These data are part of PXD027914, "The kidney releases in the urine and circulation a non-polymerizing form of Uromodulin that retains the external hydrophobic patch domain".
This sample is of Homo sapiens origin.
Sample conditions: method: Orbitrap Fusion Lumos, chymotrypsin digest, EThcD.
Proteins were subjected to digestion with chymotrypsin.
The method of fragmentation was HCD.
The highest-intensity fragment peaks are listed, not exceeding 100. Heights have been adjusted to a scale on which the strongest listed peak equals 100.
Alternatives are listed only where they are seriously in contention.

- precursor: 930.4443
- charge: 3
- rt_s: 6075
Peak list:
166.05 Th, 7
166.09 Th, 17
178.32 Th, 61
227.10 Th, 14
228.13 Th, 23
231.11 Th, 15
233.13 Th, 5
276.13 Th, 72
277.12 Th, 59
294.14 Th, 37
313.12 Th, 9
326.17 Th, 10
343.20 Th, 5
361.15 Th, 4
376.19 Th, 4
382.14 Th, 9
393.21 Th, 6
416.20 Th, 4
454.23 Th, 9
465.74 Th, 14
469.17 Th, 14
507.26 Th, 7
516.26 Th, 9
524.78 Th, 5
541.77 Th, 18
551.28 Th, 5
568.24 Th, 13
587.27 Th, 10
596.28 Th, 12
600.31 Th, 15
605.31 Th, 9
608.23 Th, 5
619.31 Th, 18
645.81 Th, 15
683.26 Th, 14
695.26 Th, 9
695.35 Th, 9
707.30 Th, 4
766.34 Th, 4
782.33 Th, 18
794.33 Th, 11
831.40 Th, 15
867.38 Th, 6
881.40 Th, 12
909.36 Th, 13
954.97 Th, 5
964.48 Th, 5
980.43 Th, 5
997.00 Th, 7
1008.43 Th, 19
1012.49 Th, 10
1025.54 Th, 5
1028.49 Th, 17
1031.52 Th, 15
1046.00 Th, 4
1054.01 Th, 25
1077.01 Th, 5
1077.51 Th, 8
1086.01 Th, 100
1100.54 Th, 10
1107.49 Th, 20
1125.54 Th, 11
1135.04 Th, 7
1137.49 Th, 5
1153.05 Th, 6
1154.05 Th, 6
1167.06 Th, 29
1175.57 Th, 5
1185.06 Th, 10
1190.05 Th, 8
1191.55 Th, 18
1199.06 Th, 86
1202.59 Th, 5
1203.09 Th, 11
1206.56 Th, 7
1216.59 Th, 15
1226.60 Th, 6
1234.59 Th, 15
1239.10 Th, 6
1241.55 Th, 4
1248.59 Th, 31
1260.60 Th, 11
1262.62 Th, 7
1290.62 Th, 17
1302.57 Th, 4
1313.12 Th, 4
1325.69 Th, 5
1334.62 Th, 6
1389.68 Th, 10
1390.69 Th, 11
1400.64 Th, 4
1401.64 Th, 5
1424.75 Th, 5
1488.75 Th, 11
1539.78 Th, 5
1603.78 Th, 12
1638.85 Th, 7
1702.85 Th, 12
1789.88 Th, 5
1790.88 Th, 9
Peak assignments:
mz,ion
166.09,y1 +F
294.14,y2 +Q
393.21,y3 +V
619.31,y5 +PE
1400.64,y12
605.31,b5
831.40,b7 +PE
416.20,b7++
465.74,b8++ +V
1031.52,b9 +T
516.26,b9++
1191.55,b10 +C(+57.02)
596.28,b10++
1290.62,b11 +V
645.81,b11++
1389.68,b12 +V
695.35,b12++
1488.75,b13 +V
1603.78,b14 +D
1702.85,b15 +V
1789.88,b16 +S
1028.49,b18++ +HE
1086.01,b19++ +D
1199.06,b21++ +PE
1248.59,b22++ +V
276.13,y2-H2O
277.12,y2-NH3
376.19,y3-NH3
1313.12,y23-NH3++
507.26,b9-H2O++
587.27,b10-H2O++
1325.69,b12-CH4SO
1424.75,b13-CH4SO
1539.78,b14-CH4SO
1638.85,b15-CH4SO
954.97,b17-H2O++
1077.01,b19-H2O++
1125.54,b20-H2O++
1190.05,b21-H2O++
233.13,a2
1262.62,a11
227.10,int(PE)
228.13,int(VQ)
326.17,int(PEV)
361.15,int(VTC(+57.02))
382.14,int(HED)
454.23,int(PEVQ)
469.17,int(SHED)
1077.51,b19-H2O++ isotope
1390.69,b12 isotope
1401.64,y12 isotope
1790.88,b16 isotope
Best match: M(+15.99)ISRTPEVTC(+57.02)VVVDVSHEDPEVQF [confident, 99%]
Modifications: oxidation on M1 and carbamidomethylation on C10
Cleavages seen: 16 of 23
Stretches of unproven order: M1-T5, P6-E7, H17-E18, P20-E21